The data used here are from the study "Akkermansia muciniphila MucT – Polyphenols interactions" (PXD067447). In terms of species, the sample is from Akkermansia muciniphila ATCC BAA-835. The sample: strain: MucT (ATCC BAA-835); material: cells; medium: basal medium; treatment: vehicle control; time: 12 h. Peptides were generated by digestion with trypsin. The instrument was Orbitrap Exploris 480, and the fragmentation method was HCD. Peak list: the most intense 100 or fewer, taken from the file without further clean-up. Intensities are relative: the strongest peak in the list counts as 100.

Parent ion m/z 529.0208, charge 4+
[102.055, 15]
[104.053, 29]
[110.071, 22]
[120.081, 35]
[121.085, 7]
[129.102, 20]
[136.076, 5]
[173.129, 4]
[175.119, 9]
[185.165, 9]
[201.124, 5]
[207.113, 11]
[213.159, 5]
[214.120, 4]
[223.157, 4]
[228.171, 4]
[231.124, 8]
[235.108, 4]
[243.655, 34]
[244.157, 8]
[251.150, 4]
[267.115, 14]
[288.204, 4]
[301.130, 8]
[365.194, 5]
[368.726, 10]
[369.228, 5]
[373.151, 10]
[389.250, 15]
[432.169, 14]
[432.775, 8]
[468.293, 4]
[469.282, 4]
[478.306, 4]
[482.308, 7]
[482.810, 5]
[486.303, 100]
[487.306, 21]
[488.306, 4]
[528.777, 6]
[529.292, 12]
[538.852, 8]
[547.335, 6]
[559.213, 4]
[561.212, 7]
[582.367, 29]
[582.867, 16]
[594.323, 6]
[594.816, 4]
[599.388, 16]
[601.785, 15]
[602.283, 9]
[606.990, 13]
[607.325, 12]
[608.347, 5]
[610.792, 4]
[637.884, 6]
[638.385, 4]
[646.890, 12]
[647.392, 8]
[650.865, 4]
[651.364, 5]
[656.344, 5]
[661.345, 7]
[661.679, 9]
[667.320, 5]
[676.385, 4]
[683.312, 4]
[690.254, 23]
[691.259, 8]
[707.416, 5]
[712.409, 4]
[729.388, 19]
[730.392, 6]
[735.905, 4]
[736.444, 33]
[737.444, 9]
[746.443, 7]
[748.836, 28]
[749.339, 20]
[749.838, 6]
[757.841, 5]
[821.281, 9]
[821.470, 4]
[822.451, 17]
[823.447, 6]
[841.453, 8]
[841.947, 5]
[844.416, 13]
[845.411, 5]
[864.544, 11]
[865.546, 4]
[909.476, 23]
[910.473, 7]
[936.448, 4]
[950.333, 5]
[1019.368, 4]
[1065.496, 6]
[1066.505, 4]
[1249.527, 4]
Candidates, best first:
- MYHEEMESLVKHIPTIR (0.99)
Modifications: none | Molecular formula: C93H149N25O27S2 | Monoisotopic mass: 2112.0496 Da | Backbone bonds with an ion: 16 of 16 | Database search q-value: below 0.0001 | Measured neutral mass: 2112.054 Da | Residues the ladder does not order: none
Ions assigned:
175.119	y1
288.204	y2
389.250	y3
486.303	y4
243.655	y4^2
599.388	y5
736.444	y6
368.726	y6^2
864.544	y7
432.775	y7^2
482.308	y8^2
538.852	y9^2
582.367	y10^2
646.890	y11^2
712.409	y12^2
841.453	y14^2
606.990	y15^3
661.345	y16^3
432.169	b3
561.212	b4
690.254	b5
950.333	b7
1249.527	b10
757.841	b12^2
468.293	y4-18
469.282	y4-17
637.884	y11-18^2
1019.368	b8-18
748.836	b12-18^2
267.115	a2
173.129	int(SL-28)
185.165	int(LV-28)
201.124	int(SL)
213.159	int(LV)
223.157	int(HI-28)
228.171	int(VK)
251.150	int(HI)
301.130	int(YH)
559.213	int(YHEE)
102.055	imm. E
104.053	imm. M
110.071	imm. H
136.076	imm. Y
244.157	y4^2 M+1
369.228	y6^2 M+1
482.810	y8^2 M+1
487.306	y4 M+1
488.306	y4 M+2
582.867	y10^2 M+1
607.325	y15^3 M+1
638.385	y11-18^2 M+1
647.392	y11^2 M+1
661.679	y16^3 M+1
691.259	b5 M+1
737.444	y6 M+1
749.339	b12-18^2 M+1
749.838	b12-18^2 M+2
841.947	y14^2 M+1
865.546	y7 M+1